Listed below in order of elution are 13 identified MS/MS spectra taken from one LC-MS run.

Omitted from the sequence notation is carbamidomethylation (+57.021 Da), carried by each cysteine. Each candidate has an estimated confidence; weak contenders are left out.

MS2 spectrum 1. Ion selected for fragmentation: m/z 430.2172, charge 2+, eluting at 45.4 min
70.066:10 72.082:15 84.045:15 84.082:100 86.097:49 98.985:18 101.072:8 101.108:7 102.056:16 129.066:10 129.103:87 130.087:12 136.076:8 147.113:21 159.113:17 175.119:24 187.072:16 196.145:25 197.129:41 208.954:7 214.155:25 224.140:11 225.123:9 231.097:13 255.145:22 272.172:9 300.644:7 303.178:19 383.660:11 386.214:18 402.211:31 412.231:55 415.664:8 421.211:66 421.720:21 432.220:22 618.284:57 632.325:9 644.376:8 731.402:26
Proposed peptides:
- QIGEEQR (confidence 98%)
PTMs: none | Error: +0.4 ppm | Bond coverage: 4 of 6 | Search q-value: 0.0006
Peak labels:
70.066 10 ?
72.082 15 ?
84.045 15 E-H2O immonium
84.082 100 ?
86.097 49 L/I immonium
98.985 18 ?
101.072 8 a1
101.108 7 ?
102.056 16 E immonium
129.066 10 ?
129.103 87 ?
130.087 12 ?
136.076 8 ?
147.113 21 ?
159.113 17 ?
175.119 24 y1
187.072 16 ?
196.145 25 ?
197.129 41 ?
208.954 7 ?
214.155 25 a2
224.140 11 b2-H2O
225.123 9 b2-NH3
231.097 13 ?
255.145 22 ?
272.172 9 ?
300.644 7 y5-H2O^2+
303.178 19 y2
383.660 11 ?
386.214 18 ?
402.211 31 ?
412.231 55 ?
415.664 8 ?
421.211 66 prec-H2O^2+
421.720 21 ?
432.220 22 y3
618.284 57 y5
632.325 9 ?
644.376 8 ?
731.402 26 ?

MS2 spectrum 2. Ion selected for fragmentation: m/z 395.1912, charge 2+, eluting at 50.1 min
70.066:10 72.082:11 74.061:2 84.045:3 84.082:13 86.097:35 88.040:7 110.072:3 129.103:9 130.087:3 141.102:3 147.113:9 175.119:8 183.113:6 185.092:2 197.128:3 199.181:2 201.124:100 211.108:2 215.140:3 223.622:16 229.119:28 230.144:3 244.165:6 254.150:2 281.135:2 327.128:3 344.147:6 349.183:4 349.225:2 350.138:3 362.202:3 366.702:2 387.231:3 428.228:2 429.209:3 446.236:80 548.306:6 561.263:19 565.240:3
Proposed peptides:
- DLDPSSR (confidence 95%)
PTMs: none | Error: +1.8 ppm | Bond coverage: 4 of 6 | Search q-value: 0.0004
Peak labels:
70.066 10 P immonium
72.082 11 ?
74.061 2 ?
84.045 3 ?
84.082 13 ?
86.097 35 L/I immonium
88.040 7 a1
110.072 3 ?
129.103 9 ?
130.087 3 ?
141.102 3 ?
147.113 9 ?
175.119 8 y1
183.113 6 ?
185.092 2 internal-PS
197.128 3 ?
199.181 2 ?
201.124 100 a2
211.108 2 b2-H2O
215.140 3 ?
223.622 16 y4^2+
229.119 28 b2
230.144 3 ?
244.165 6 ?
254.150 2 ?
281.135 2 y5^2+
327.128 3 ?
344.147 6 b3
349.183 4 y3
349.225 2 ?
350.138 3 ?
362.202 3 ?
366.702 2 ?
387.231 3 ?
428.228 2 y4-H2O
429.209 3 y4-NH3
446.236 80 y4
548.306 6 ?
561.263 19 y5
565.240 3 ?

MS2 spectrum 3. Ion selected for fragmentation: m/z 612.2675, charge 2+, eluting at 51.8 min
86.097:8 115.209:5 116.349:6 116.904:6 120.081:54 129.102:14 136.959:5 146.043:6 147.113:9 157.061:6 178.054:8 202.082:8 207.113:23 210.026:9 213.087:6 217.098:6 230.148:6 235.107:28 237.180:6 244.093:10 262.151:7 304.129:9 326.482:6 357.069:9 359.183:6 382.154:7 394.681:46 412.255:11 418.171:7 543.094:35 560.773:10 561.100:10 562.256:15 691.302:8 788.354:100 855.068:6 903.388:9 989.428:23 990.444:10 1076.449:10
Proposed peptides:
- FSSNPENGESR (confidence 99%)
PTMs: none | Error: -0.8 ppm | Bond coverage: 6 of 10 | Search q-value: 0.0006
Peak labels:
86.097 8 ?
115.209 5 ?
116.349 6 ?
116.904 6 ?
120.081 54 F immonium
129.102 14 ?
136.959 5 ?
146.043 6 ?
147.113 9 ?
157.061 6 ?
178.054 8 ?
202.082 8 internal-SN
207.113 23 a2
210.026 9 ?
213.087 6 ?
217.098 6 b2-H2O
230.148 6 ?
235.107 28 b2
237.180 6 ?
244.093 10 internal-EN
262.151 7 y2
304.129 9 b3-H2O
326.482 6 ?
357.069 9 ?
359.183 6 ?
382.154 7 ?
394.681 46 y7^2+
412.255 11 ?
418.171 7 b4-H2O
543.094 35 ?
560.773 10 ?
561.100 10 ?
562.256 15 y5
691.302 8 y6
788.354 100 y7
855.068 6 ?
903.388 9 ?
989.428 23 y9
990.444 10 ?
1076.449 10 y10

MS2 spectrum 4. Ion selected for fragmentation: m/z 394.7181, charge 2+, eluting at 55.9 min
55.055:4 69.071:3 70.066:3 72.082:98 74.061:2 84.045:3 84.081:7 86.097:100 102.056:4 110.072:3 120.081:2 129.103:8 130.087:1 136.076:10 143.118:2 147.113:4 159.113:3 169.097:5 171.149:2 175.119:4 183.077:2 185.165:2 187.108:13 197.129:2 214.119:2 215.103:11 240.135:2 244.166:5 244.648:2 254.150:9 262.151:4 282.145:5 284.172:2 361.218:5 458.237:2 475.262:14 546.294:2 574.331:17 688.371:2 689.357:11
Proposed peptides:
- VDVNVSR (confidence 99%)
PTMs: none | Error: +3.6 ppm | Bond coverage: 6 of 6 | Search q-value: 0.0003
Peak labels:
55.055 4 ?
69.071 3 ?
70.066 3 ?
72.082 98 V immonium
74.061 2 ?
84.045 3 ?
84.081 7 ?
86.097 100 ?
102.056 4 ?
110.072 3 ?
120.081 2 ?
129.103 8 ?
130.087 1 ?
136.076 10 ?
143.118 2 ?
147.113 4 ?
159.113 3 ?
169.097 5 ?
171.149 2 ?
175.119 4 y1
183.077 2 ?
185.165 2 ?
187.108 13 a2
197.129 2 ?
214.119 2 internal-VN
215.103 11 b2
240.135 2 ?
244.166 5 ?
244.648 2 ?
254.150 9 ?
262.151 4 y2
282.145 5 ?
284.172 2 ?
361.218 5 y3
458.237 2 y4-NH3
475.262 14 y4
546.294 2 ?
574.331 17 y5
688.371 2 ?
689.357 11 y6

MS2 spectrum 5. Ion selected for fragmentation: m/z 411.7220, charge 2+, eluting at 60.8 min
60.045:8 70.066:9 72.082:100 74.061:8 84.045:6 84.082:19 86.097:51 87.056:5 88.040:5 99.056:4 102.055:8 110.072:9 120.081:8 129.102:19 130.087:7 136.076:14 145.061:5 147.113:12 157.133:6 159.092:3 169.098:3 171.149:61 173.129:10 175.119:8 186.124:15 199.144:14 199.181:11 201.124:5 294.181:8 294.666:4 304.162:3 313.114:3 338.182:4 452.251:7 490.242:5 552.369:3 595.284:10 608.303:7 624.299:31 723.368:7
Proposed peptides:
- VVGDSAFK (confidence 99%)
PTMs: none | Error: +1.4 ppm | Bond coverage: 5 of 7 | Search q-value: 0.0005
Peak labels:
60.045 8 S immonium
70.066 9 ?
72.082 100 V immonium
74.061 8 ?
84.045 6 ?
84.082 19 K-NH3 immonium
86.097 51 ?
87.056 5 ?
88.040 5 D immonium
99.056 4 ?
102.055 8 ?
110.072 9 ?
120.081 8 F immonium
129.102 19 y1-H2O
130.087 7 y1-NH3
136.076 14 ?
145.061 5 ?
147.113 12 y1
157.133 6 ?
159.092 3 ?
169.098 3 ?
171.149 61 a2
173.129 10 ?
175.119 8 ?
186.124 15 ?
199.144 14 b2
199.181 11 ?
201.124 5 ?
294.181 8 y2
294.666 4 ?
304.162 3 ?
313.114 3 ?
338.182 4 ?
452.251 7 y4
490.242 5 ?
552.369 3 ?
595.284 10 ?
608.303 7 ?
624.299 31 y6
723.368 7 y7

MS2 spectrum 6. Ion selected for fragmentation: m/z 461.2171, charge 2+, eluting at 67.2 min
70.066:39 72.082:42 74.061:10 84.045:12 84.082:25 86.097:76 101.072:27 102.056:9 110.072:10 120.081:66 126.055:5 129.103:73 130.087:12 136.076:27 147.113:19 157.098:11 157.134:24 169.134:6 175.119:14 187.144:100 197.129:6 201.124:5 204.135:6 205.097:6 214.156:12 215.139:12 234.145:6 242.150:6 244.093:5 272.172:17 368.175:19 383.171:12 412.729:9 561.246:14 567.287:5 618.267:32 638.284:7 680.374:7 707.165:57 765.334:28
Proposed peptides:
- GVFGCEPR (confidence 99%)
PTMs: only the fixed ones | Error: +2.4 ppm | Bond coverage: 5 of 7 | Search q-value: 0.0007
Peak labels:
70.066 39 P immonium
72.082 42 V immonium
74.061 10 ?
84.045 12 E-H2O immonium
84.082 25 ?
86.097 76 ?
101.072 27 ?
102.056 9 E immonium
110.072 10 ?
120.081 66 F immonium
126.055 5 ?
129.103 73 a2
130.087 12 ?
136.076 27 ?
147.113 19 ?
157.098 11 b2
157.134 24 ?
169.134 6 ?
175.119 14 y1
187.144 100 ?
197.129 6 ?
201.124 5 ?
204.135 6 ?
205.097 6 ?
214.156 12 ?
215.139 12 ?
234.145 6 ?
242.150 6 ?
244.093 5 ?
272.172 17 y2
368.175 19 ?
383.171 12 y6^2+
412.729 9 ?
561.246 14 y4
567.287 5 ?
618.267 32 y5
638.284 7 ?
680.374 7 ?
707.165 57 ?
765.334 28 y6

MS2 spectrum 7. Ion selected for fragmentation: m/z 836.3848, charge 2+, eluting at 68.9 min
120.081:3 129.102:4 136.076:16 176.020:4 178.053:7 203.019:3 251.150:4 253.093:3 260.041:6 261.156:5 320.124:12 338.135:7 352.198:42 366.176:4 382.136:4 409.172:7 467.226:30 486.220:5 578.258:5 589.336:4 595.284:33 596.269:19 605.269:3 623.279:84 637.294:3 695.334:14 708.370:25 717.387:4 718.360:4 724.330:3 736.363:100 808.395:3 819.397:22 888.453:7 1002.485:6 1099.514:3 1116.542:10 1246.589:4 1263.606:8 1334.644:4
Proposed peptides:
- SSYAFNNGNGATNLNK (confidence 90%)
PTMs: none | Error: -5.9 ppm | Bond coverage: 8 of 15 | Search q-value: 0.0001
Peak labels:
120.081 3 F immonium
129.102 4 y1-H2O
136.076 16 Y immonium
176.020 4 ?
178.053 7 ?
203.019 3 ?
251.150 4 ?
253.093 3 ?
260.041 6 ?
261.156 5 y2
320.124 12 b3-H2O
338.135 7 b3
352.198 42 ?
366.176 4 ?
382.136 4 ?
409.172 7 b4
467.226 30 ?
486.220 5 ?
578.258 5 ?
589.336 4 y5
595.284 33 ?
596.269 19 ?
605.269 3 ?
623.279 84 ?
637.294 3 ?
695.334 14 ?
708.370 25 ?
717.387 4 y7
718.360 4 ?
724.330 3 ?
736.363 100 ?
808.395 3 ?
819.397 22 ?
888.453 7 y9
1002.485 6 y10
1099.514 3 y11-NH3
1116.542 10 y11
1246.589 4 y12-NH3
1263.606 8 y12
1334.644 4 y13

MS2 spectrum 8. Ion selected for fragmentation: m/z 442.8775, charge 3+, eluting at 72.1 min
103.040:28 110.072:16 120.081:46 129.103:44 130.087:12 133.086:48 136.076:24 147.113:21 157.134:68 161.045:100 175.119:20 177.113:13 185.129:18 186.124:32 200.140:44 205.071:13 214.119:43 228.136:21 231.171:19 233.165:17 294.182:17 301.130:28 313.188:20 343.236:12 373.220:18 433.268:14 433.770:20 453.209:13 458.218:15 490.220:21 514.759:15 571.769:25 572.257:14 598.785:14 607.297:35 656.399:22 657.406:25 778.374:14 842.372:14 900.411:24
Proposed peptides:
- ALYHELM(ox)YDR (confidence 99%)
PTMs: oxidation on M7 | Error: +2.4 ppm | Bond coverage: 5 of 9 | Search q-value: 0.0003
Peak labels:
103.040 28 ?
110.072 16 H immonium
120.081 46 ?
129.103 44 ?
130.087 12 ?
133.086 48 ?
136.076 24 Y immonium
147.113 21 ?
157.134 68 a2
161.045 100 ?
175.119 20 y1
177.113 13 ?
185.129 18 b2
186.124 32 ?
200.140 44 ?
205.071 13 ?
214.119 43 ?
228.136 21 ?
231.171 19 ?
233.165 17 ?
294.182 17 ?
301.130 28 ?
313.188 20 ?
343.236 12 ?
373.220 18 ?
433.268 14 ?
433.770 20 ?
453.209 13 y3
458.218 15 y7-CH4SO^2+
490.220 21 y7^2+
514.759 15 ?
571.769 25 ?
572.257 14 ?
598.785 14 ?
607.297 35 ?
656.399 22 ?
657.406 25 ?
778.374 14 y6-CH4SO
842.372 14 y6
900.411 24 ?

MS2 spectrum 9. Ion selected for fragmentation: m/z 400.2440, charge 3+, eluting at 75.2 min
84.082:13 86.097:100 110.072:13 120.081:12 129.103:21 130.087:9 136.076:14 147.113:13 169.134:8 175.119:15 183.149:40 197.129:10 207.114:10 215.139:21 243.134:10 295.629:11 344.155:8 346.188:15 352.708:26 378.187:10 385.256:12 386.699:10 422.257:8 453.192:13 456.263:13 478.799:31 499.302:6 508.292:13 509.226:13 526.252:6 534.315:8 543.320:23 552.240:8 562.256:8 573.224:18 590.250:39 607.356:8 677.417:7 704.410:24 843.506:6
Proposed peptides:
- IELSLRPATAK (confidence 90%)
PTMs: none | Error: +1.7 ppm | Bond coverage: 4 of 10 | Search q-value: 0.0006
Peak labels:
84.082 13 K-NH3 immonium
86.097 100 L/I immonium
110.072 13 ?
120.081 12 ?
129.103 21 y1-H2O
130.087 9 y1-NH3
136.076 14 ?
147.113 13 y1
169.134 8 ?
175.119 15 ?
183.149 40 ?
197.129 10 ?
207.114 10 ?
215.139 21 a2
243.134 10 b2
295.629 11 ?
344.155 8 ?
346.188 15 ?
352.708 26 ?
378.187 10 ?
385.256 12 ?
386.699 10 ?
422.257 8 y8^2+
453.192 13 ?
456.263 13 ?
478.799 31 y9^2+
499.302 6 ?
508.292 13 ?
509.226 13 ?
526.252 6 ?
534.315 8 y10-H2O^2+
543.320 23 y10^2+
552.240 8 ?
562.256 8 ?
573.224 18 ?
590.250 39 ?
607.356 8 ?
677.417 7 ?
704.410 24 ?
843.506 6 y8

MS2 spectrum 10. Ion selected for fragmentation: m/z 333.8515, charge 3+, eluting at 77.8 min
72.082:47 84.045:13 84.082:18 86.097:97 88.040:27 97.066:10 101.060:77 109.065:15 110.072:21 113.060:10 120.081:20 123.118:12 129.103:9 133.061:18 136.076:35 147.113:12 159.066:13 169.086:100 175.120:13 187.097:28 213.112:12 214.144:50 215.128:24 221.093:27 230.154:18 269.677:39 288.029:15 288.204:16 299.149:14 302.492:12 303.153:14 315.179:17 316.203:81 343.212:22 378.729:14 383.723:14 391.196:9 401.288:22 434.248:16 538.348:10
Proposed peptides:
- DQAFHILR (confidence 99%)
PTMs: none | Error: +2.9 ppm | Bond coverage: 6 of 7 | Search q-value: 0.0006
Peak labels:
72.082 47 ?
84.045 13 Q-NH3 immonium
84.082 18 ?
86.097 97 L/I immonium
88.040 27 a1
97.066 10 ?
101.060 77 ?
109.065 15 ?
110.072 21 H immonium
113.060 10 ?
120.081 20 F immonium
123.118 12 ?
129.103 9 ?
133.061 18 ?
136.076 35 ?
147.113 12 ?
159.066 13 ?
169.086 100 ?
175.120 13 y1
187.097 28 ?
213.112 12 ?
214.144 50 ?
215.128 24 ?
221.093 27 ?
230.154 18 ?
269.677 39 y4^2+
288.029 15 ?
288.204 16 y2
299.149 14 ?
302.492 12 ?
303.153 14 ?
315.179 17 ?
316.203 81 ?
343.212 22 y5^2+
378.729 14 y6^2+
383.723 14 ?
391.196 9 ?
401.288 22 y3
434.248 16 y7-NH3^2+
538.348 10 y4

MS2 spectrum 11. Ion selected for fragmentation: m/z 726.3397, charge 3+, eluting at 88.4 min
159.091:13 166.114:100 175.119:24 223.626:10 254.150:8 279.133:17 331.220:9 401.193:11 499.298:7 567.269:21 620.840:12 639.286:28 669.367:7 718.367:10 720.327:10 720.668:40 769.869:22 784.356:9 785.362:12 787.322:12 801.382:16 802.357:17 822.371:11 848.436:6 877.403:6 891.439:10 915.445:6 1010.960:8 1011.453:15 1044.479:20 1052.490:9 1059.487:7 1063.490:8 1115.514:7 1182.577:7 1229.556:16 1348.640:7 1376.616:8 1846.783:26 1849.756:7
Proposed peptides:
- RFGYDYIEANFPEEDRR (confidence 99%)
PTMs: none | Error: -0.1 ppm | Bond coverage: 11 of 16 | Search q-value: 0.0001
Peak labels:
159.091 13 ?
166.114 100 y2^2+
175.119 24 y1
223.626 10 y3^2+
254.150 8 ?
279.133 17 ?
331.220 9 y2
401.193 11 y6^2+
499.298 7 ?
567.269 21 y9^2+
620.840 12 ?
639.286 28 b5
669.367 7 ?
718.367 10 ?
720.327 10 prec-H2O^3+
720.668 40 prec-NH3^3+
769.869 22 y12^2+
784.356 9 ?
785.362 12 ?
787.322 12 ?
801.382 16 y6
802.357 17 b6
822.371 11 ?
848.436 6 ?
877.403 6 ?
891.439 10 ?
915.445 6 b7
1010.960 8 y16^2+
1011.453 15 y16^2+ 13C
1044.479 20 b8
1052.490 9 ?
1059.487 7 ?
1063.490 8 ?
1115.514 7 b9
1182.577 7 ?
1229.556 16 b10
1348.640 7 ?
1376.616 8 b11
1846.783 26 b15
1849.756 7 ?

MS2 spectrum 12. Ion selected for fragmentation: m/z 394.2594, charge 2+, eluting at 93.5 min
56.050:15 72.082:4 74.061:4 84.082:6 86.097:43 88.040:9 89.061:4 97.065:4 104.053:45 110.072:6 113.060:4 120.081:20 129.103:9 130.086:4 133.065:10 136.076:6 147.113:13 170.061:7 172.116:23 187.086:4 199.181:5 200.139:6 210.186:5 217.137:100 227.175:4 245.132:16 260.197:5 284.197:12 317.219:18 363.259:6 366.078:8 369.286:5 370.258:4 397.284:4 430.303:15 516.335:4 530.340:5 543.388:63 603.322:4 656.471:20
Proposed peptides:
- MILLGLK (confidence 99%)
PTMs: none | Error: +0.7 ppm | Bond coverage: 6 of 6 | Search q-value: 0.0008
Peak labels:
56.050 15 ?
72.082 4 ?
74.061 4 ?
84.082 6 K-NH3 immonium
86.097 43 L/I immonium
88.040 9 ?
89.061 4 ?
97.065 4 ?
104.053 45 M immonium
110.072 6 ?
113.060 4 ?
120.081 20 ?
129.103 9 y1-H2O
130.086 4 y1-NH3
133.065 10 ?
136.076 6 ?
147.113 13 y1
170.061 7 ?
172.116 23 ?
187.086 4 ?
199.181 5 internal-IL-CO
200.139 6 ?
210.186 5 ?
217.137 100 a2
227.175 4 internal-IL
245.132 16 b2
260.197 5 y2
284.197 12 internal-LLG
317.219 18 y3
363.259 6 ?
366.078 8 ?
369.286 5 ?
370.258 4 ?
397.284 4 internal-ILLG
430.303 15 y4
516.335 4 ?
530.340 5 ?
543.388 63 y5
603.322 4 ?
656.471 20 y6

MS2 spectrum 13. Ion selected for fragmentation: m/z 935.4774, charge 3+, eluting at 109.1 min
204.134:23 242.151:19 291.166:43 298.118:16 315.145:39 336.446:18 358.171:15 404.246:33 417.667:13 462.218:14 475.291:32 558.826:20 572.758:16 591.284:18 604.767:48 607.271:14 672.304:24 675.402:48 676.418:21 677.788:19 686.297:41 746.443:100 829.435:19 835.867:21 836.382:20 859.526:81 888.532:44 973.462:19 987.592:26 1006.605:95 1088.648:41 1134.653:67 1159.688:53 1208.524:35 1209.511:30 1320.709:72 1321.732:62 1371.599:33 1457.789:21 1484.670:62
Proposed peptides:
- LQNDKFM(ox)DEAYIWQFLASLALSGK (confidence 90%)
PTMs: oxidation on M7 | Error: +7.6 ppm | Bond coverage: 13 of 23 | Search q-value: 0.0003
Peak labels:
204.134 23 y2
242.151 19 b2
291.166 43 y3
298.118 16 ?
315.145 39 internal-WQ
336.446 18 ?
358.171 15 internal-NDK
404.246 33 y4
417.667 13 ?
462.218 14 ?
475.291 32 y5
558.826 20 y11-H2O^2+
572.758 16 ?
591.284 18 ?
604.767 48 b10^2+
607.271 14 ?
672.304 24 ?
675.402 48 y7
676.418 21 ?
677.788 19 b11-NH3^2+
686.297 41 b11^2+
746.443 100 y8
829.435 19 ?
835.867 21 b13^2+
836.382 20 ?
859.526 81 y9
888.532 44 ?
973.462 19 b15^2+
987.592 26 ?
1006.605 95 y10
1088.648 41 ?
1134.653 67 y11
1159.688 53 ?
1208.524 35 b10
1209.511 30 ?
1320.709 72 y12
1321.732 62 ?
1371.599 33 b11
1457.789 21 ?
1484.670 62 b12
Probable second peptide in the scan: IGPMEAIATVFPVTGLVR [z=2] - y8 888.532, y9 987.592, y10 1088.648, y11 1159.688

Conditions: Sample source (organism): Saccharomyces cerevisiae. Conditions of this sample: treatment: anti-FLAG pull-down (bait Xrn1-FLAG); extract: SDS-PAGE in-gel tryptic digest. Proteolysis: trypsin. Spectra were acquired by HCD fragmentation; the instrument was Q Exactive.